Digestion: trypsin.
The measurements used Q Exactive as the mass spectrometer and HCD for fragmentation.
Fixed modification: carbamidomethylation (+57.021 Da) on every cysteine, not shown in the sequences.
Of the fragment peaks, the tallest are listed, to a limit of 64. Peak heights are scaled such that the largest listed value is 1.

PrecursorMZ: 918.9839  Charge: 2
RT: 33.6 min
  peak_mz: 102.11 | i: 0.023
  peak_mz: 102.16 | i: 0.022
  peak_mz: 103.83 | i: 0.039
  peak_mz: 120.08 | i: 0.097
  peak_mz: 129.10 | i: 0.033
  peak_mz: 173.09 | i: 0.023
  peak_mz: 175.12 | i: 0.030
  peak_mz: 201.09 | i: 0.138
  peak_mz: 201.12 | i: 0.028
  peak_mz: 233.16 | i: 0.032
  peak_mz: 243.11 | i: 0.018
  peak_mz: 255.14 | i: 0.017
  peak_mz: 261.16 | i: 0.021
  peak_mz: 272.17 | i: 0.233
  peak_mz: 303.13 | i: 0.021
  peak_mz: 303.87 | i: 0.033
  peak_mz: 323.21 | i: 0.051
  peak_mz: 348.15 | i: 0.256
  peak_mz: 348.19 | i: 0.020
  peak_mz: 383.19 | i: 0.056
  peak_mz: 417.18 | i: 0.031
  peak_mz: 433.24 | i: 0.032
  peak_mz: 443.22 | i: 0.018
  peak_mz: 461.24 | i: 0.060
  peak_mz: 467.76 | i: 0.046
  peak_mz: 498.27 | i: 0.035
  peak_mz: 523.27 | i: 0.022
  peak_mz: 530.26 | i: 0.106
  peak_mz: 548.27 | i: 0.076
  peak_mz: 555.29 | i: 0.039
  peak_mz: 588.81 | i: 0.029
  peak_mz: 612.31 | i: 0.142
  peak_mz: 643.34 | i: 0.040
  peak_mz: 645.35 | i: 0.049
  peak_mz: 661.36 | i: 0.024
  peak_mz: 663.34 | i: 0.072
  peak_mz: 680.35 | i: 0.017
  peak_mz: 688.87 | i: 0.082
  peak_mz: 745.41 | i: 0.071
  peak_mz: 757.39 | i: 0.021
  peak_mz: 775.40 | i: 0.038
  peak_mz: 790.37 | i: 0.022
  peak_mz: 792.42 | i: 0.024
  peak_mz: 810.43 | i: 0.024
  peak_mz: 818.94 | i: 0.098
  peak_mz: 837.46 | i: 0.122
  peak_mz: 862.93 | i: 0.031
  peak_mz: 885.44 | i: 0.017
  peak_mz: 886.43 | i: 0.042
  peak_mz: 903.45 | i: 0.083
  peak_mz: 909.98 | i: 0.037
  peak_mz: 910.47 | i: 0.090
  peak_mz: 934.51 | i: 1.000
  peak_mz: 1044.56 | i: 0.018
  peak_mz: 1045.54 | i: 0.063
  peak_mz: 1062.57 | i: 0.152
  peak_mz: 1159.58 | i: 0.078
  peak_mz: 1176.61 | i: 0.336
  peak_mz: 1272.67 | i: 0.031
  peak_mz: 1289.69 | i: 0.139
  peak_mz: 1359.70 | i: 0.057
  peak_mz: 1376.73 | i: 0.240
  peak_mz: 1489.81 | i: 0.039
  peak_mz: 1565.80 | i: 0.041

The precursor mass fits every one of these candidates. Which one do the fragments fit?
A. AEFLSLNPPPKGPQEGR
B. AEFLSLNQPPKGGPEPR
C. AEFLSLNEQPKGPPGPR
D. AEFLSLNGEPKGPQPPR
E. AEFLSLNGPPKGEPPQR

(B)

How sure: 99%
Peak assignments:
mz,ion
175.12,y1
272.17,y2
498.27,y4
555.29,y5
612.31,y6
837.46,y8
934.51,y9
467.76,y9²⁺
1062.57,y10
1176.61,y11
588.81,y11²⁺
1289.69,y12
645.35,y12²⁺
1376.73,y13
688.87,y13²⁺
1489.81,y14
745.41,y14²⁺
818.94,y15²⁺
201.09,b2
348.15,b3
461.24,b4
548.27,b5
661.36,b6
775.40,b7
903.45,b8
1565.80,b15
255.14,y2-NH3
1044.56,y10-H2O
1045.54,y10-NH3
523.27,y10-NH3²⁺
1159.58,y11-NH3
1272.67,y12-NH3
1359.70,y13-NH3
680.35,y13-NH3²⁺
810.43,y15-NH3²⁺
443.22,b4-H2O
530.26,b5-H2O
643.34,b6-H2O
757.39,b7-H2O
885.44,b8-H2O
886.43,b8-NH3
173.09,a2
433.24,a4
909.98,precursor-H2O²⁺
910.47,precursor-NH3²⁺
201.12,int LS
233.16,int FL-CO
243.11,int NQ
261.16,int FL
323.21,int PPK
348.19,int FLS
120.08,Imm-F